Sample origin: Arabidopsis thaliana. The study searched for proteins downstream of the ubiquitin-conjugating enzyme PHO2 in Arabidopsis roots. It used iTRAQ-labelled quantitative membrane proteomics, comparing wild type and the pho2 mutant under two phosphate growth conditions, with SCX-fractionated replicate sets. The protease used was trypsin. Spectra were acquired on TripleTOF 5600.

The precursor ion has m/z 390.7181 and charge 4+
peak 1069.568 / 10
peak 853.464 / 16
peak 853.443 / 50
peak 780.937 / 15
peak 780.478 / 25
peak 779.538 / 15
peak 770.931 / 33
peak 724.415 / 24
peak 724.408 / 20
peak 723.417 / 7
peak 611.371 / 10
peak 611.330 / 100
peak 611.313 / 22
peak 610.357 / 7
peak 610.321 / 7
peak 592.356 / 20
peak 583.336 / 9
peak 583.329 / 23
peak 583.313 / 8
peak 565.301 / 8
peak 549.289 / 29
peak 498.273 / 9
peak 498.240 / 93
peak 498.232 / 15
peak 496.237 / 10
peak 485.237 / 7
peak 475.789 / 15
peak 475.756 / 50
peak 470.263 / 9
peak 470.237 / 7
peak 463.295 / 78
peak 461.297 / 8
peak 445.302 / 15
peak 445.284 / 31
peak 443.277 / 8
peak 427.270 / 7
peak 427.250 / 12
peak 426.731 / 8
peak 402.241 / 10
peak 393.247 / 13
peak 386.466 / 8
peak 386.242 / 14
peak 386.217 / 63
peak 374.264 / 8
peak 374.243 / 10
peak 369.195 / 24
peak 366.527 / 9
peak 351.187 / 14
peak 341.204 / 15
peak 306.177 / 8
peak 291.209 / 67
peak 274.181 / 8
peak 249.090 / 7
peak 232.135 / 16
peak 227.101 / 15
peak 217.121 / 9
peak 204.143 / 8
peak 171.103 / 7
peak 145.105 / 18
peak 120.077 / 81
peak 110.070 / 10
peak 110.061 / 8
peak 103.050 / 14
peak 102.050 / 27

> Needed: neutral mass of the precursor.
Mass (neutral) 1558.843 Da, computed as (m/z − 1.00728) × 4.

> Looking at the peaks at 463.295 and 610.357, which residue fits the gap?
Peak-to-peak difference 147.062; matches phenylalanine (F), residue mass 147.068.

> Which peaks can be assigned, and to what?
immonium H at 110.07, a1 at 204.14, int(EP) at 227.10, a2 at 341.20, b2-H2O at 351.19, b2 at 369.20, prec-H2O⁴⁺ at 386.22, prec-NH3⁴⁺ at 386.47, y3-H2O at 445.28, y3 at 463.30, b7²⁺ at 475.76, b3 at 498.24, b8²⁺ at 549.29, a4 at 583.33, y4-H2O at 592.36, y4 at 610.36, b4 at 611.33, b5 at 724.41, b6 at 853.46

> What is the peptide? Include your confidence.
(itraq4)-SHELLEPFATK(itraq4)
Reliability: very strong, 99%

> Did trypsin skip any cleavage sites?
Zero missed sites.

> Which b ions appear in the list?
b2, b3, b4, b5, b6, b7 and b8.

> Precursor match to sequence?
Theoretical m/z = 390.7222, thus error = -10.6 ppm.